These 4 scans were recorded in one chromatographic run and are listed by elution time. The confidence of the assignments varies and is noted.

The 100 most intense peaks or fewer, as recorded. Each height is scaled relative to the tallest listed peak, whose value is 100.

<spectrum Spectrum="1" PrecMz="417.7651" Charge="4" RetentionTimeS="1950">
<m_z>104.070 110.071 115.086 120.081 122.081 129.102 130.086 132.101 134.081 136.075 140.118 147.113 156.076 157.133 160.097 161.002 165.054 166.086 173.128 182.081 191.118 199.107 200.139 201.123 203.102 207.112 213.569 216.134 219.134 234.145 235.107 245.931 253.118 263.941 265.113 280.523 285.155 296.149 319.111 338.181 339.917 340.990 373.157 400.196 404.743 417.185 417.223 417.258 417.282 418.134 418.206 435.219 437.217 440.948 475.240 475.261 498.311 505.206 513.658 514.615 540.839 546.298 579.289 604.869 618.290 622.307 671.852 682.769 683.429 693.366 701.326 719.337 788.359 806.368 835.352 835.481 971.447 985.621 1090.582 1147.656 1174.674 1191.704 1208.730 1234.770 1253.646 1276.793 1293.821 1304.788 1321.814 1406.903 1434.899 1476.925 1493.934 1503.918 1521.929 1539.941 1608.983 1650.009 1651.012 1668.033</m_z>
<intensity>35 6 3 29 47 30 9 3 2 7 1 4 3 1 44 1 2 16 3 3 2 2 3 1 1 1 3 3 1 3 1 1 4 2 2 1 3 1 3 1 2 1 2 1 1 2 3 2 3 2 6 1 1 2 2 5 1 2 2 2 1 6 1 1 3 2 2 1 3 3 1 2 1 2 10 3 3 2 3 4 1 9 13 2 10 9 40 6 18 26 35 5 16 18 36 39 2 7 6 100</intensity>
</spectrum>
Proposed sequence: RKRIEAIRGQILSK
Estimated probability: 0.90
Bond coverage: 6 of 13 | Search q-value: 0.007
Interpreted peaks: y1-H2O (129.102) | y1-NH3 (130.086) | y1 (147.113) | y2-H2O (216.134) | y2 (234.145) | b9^2+ (540.839) | b10^2+ (604.869) | b5 (683.429) | y9 (985.621) | b10-NH3 (1191.704) | b10 (1208.730) | a11 (1293.821) | b11-NH3 (1304.788) | b11 (1321.814) | a12 (1406.903) | b12 (1434.899) | y13-H2O (1493.934) | b13-H2O (1503.918) | b13 (1521.929) | precursor (1668.033)

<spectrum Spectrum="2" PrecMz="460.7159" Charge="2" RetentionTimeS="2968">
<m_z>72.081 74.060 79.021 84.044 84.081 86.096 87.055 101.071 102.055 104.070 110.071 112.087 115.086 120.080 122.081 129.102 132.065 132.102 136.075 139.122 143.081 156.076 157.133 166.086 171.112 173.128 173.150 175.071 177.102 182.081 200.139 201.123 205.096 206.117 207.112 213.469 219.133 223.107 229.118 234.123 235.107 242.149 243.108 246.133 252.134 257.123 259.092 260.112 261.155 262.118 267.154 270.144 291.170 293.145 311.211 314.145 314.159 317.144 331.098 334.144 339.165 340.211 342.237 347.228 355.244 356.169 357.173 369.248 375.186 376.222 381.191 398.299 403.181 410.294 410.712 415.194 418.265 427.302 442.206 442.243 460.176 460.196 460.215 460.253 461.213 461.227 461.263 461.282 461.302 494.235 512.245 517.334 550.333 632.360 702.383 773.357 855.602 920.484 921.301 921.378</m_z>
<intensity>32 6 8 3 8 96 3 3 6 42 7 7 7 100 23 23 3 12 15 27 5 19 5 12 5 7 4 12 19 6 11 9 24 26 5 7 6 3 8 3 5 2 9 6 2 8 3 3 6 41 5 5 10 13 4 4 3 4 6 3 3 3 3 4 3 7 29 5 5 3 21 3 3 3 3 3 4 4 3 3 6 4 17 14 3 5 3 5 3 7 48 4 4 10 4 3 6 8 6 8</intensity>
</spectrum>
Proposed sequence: FGGFPTASH
Estimated probability: 0.99
Bond coverage: 8 of 8 | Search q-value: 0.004 | From protein: Arf-GAP domain and FG repeat-containing protein 1 (AGFG1, P52594)
Interpreted peaks: immonium T (74.060) | immonium H (110.071) | immonium F (120.080) | y1 (156.076) | a2 (177.102) | b2 (205.096) | a3 (234.123) | y2 (243.108) | internal PTA-H2O (252.134) | b3 (262.118) | internal PTA (270.144) | y3 (314.145) | y4 (415.194) | y5-H2O (494.235) | y5 (512.245) | y8 (773.357)

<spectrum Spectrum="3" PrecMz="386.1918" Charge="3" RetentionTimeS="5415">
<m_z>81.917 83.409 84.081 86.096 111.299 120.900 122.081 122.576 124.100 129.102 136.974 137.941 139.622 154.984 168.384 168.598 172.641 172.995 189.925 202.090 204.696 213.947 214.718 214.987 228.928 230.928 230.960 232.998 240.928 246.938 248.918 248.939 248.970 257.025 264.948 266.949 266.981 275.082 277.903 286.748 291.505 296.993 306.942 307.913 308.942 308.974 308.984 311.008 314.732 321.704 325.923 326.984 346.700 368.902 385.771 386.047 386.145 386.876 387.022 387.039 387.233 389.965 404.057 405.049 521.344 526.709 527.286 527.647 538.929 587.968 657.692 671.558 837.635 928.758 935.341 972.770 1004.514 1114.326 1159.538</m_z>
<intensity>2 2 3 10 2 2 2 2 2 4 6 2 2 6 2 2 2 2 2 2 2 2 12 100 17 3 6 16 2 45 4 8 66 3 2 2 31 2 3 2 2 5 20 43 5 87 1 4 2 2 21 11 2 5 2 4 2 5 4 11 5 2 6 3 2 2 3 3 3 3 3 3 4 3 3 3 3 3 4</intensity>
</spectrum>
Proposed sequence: no reliable match

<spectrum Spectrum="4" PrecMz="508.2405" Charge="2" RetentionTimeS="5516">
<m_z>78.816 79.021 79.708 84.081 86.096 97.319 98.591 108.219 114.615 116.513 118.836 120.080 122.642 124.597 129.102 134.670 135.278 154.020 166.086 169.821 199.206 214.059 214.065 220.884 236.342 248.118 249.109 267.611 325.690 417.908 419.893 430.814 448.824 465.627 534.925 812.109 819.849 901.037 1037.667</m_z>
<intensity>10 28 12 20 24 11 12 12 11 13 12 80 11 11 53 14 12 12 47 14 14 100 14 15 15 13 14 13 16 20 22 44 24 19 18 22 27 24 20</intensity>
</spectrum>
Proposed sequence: unidentified

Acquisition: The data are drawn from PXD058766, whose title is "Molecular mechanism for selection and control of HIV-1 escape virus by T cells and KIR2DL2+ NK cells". The study's record names Homo sapiens and Human immunodeficiency virus 1. The sample: strain: CD4.221-C*12:02; material: B lymphoblastoid cells; treatment: HIV-1 NL4-3 infection; genotype: virus wild type; time: 3 days post infection; extract: HLA class I peptides (W6/32 immunoprecipitation); fraction: even fraction pool. The peptides were measured without protease digestion. The instrument used was Q Exactive HF.